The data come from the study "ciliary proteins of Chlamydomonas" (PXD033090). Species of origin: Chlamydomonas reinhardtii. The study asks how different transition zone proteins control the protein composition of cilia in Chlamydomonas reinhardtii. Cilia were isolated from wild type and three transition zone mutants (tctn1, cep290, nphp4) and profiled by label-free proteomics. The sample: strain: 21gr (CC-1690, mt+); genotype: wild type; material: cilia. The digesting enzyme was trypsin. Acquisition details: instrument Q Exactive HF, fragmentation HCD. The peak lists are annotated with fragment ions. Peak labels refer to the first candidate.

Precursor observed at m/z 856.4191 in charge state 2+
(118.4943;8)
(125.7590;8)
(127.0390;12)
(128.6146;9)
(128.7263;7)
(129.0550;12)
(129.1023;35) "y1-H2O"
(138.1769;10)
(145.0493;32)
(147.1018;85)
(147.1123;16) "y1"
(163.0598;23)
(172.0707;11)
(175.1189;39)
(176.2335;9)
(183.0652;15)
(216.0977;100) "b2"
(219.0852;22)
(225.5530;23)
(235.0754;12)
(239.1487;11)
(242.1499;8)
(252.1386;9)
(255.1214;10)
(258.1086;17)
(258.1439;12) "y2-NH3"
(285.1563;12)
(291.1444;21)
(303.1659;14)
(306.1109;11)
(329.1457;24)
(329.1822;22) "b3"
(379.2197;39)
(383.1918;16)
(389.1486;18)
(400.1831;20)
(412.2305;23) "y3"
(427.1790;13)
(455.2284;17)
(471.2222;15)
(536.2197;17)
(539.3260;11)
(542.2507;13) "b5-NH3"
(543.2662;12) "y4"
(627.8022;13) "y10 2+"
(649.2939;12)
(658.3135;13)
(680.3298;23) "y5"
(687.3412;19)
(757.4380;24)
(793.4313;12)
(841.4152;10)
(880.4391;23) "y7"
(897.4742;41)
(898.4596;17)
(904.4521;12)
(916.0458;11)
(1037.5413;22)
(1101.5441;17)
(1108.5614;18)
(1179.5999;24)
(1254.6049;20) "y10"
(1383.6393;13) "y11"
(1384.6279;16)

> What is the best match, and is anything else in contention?
1) TNLETC[Carbamidomethyl]ITVHMHQK	0.99
Probably mixed in: DAAAAAAAGM[Oxidation]PLPTANER [z=2] - y1 175.1189, b3 258.1086, b4 329.1457, b5 400.1831, y6 687.3412, y8 897.4742